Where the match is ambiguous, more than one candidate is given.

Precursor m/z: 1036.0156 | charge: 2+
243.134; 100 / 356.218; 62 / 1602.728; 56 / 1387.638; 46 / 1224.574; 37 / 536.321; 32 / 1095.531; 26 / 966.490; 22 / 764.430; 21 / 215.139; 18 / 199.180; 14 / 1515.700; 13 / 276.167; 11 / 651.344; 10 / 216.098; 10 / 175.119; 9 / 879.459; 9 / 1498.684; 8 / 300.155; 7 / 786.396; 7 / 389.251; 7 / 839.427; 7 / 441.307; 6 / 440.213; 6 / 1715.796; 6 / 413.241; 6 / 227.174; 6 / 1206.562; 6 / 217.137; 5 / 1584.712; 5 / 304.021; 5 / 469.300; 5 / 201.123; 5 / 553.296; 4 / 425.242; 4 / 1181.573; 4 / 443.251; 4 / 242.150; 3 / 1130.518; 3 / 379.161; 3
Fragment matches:
* 175.119 = y1 +R
* 276.167 = y2 +T
* 389.251 = y3 +I
* 536.321 = y4 +F
* 651.344 = y5 +D
* 764.430 = y6 +L
* 879.459 = y7 +D
* 966.490 = y8 +S
* 1095.531 = y9 +E
* 1224.574 = y10 +E
* 1387.638 = y11 +Y
* 1515.700 = y12 +Q
* 1602.728 = y13 +S
* 243.134 = b2 +LE
* 356.218 = b3 +L
* 469.300 = b4 +I
* 1206.562 = y10-H2O
* 1584.712 = y13-H2O
* 215.139 = a2
* 441.307 = a4
* 199.180 = int(LI-CO)
* 201.123 = int(IS)
* 216.098 = int(SQ)
* 227.174 = int(LI)
* 379.161 = int(SQY)
* 443.251 = int(ELIS)
Peptide call: LELISQYEESDLDFITR
Estimated probability: 99%
PTMs: none
Theoretical neutral mass: 2070.0157 Da
Precursor mass error: +0.4 ppm
Intensity explained: 88%
Bond coverage: 15 of 16
Order taken from the database: L1-E2

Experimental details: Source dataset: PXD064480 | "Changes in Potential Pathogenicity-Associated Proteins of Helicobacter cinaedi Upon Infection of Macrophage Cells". Taxonomy: Helicobacter cinaedi CCUG 18818 = ATCC BAA-847. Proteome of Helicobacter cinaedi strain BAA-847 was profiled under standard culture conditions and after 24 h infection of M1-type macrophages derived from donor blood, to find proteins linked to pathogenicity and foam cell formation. Sample conditions: strain: ATCC BAA-847. Peptides were produced with trypsin as the protease. The instrument in this experiment was Q Exactive HF.